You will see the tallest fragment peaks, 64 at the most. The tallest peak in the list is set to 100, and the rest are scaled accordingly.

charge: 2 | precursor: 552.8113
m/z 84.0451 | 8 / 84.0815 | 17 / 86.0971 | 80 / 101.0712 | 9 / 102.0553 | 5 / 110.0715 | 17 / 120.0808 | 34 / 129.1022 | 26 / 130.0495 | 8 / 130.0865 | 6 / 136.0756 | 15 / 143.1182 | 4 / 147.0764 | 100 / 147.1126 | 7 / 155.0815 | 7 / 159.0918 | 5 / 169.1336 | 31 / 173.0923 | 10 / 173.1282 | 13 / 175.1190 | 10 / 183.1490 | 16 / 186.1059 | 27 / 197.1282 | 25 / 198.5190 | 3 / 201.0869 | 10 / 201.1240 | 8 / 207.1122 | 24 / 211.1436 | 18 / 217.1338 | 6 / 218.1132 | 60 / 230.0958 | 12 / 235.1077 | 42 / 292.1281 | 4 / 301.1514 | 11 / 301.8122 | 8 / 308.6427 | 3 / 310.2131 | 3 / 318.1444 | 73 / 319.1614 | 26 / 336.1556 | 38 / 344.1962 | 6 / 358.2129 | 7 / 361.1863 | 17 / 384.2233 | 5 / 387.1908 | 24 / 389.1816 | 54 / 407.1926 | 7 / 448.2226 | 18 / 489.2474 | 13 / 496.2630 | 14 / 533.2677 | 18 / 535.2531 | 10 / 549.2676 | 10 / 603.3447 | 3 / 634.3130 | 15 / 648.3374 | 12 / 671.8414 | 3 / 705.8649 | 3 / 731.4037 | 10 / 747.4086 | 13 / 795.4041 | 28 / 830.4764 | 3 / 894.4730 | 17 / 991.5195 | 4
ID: IPVFVTPM[Oxidation]GK
Confidence: 99%
Modified residues: oxidation on M8
Molecular formula: C52H85N11O13S
Calculated monoisotopic mass: 1103.6049 Da
Error: +2.8 ppm
Explained intensity: 29%
Protein match: Pyruvate decarboxylase (SMACR_03488, A0A8S8ZJ11)
Protein positions: 248-257
Taxon: Sordaria macrospora
Measured neutral mass: 1103.608 Da
Fragment annotation:
mz,ion
86.0971,imm(L/I)
120.0808,imm(F)
795.4041,y7
129.1022,y1-H2O
448.2226,y4
211.1436,b2
894.4730,y8
84.0815,imm(K-NH3)
183.1490,a2
496.2630,y9++
648.3374,y6
549.2676,y5
731.4037,y7-CH4SO
147.1126,y1
344.1962,int PVF
130.0865,y1-NH3
384.2233,y4-CH4SO
991.5195,y9
310.2131,b3
830.4764,y8-CH4SO

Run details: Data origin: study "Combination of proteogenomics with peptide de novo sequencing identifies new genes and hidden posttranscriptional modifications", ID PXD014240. This one is from Sordaria macrospora. The proteins underwent trypsin digestion.